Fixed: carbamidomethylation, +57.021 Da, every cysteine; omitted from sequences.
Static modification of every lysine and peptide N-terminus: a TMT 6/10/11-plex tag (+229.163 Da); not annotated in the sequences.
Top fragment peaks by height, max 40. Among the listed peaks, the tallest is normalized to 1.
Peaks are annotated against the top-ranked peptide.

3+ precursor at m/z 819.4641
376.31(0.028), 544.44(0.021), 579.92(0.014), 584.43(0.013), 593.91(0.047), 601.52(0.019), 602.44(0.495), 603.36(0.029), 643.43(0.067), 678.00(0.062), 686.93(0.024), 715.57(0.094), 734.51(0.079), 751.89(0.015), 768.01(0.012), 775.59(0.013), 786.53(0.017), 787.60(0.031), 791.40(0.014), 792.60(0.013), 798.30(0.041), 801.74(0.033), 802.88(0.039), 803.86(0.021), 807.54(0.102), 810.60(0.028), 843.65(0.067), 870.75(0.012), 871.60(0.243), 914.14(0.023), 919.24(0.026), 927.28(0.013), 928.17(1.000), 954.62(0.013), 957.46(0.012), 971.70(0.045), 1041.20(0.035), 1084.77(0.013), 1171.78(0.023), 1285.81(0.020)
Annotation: 376.31: y1 +K, 602.44: y3 +PE, 715.57: y4 +L, 843.65: y5 +Q, 971.70: y6 +Q, 1084.77: y7 +L, 1171.78: y8 +S, 544.44: b8^2, 593.91: b9^2 +V, 1285.81: b10 +V, 643.43: b10^2, 686.93: b11^2 +S, 807.54: b13^2 +LQ, 871.60: b14^2 +Q, 928.17: b15^2 +L, 1041.20: b17^2 +PE, 678.00: b11-18^2, 734.51: b12-18^2, 919.24: b15-18^2, 603.36: y3+i
Leading candidate: VHTFAACAVVSLQQLPEK (prob. 99%)
Mods: only the fixed ones; Calculated monoisotopic mass: 2455.3663 Da; Share of listed intensity explained: 86%; Cleavages seen: 9 of 17; Protein match: TATA-binding protein-associated factor 172 (BTAF1, O14981); Location: 856-873; Neutral mass: 2455.370 Da; Order not shown by the fragments: V1-A8, P16-E17

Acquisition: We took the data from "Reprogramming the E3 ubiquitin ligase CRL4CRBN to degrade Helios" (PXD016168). Source species: Homo sapiens. Conditions of this sample: run type: fraction series; strain: Jurkat; material: cells; health: T-cell acute lymphoblastic leukemia cell line; time: 4 hours; tmt channels: vehicle (DMSO) x3, ALV1 1 µM, ALV2 1 µM; fraction: 19. Digestion of the proteins employed trypsin. Fragmentation was carried out by CID, with Orbitrap Fusion Lumos as the instrument. Fragment m/z values are accurate only to about 0.5.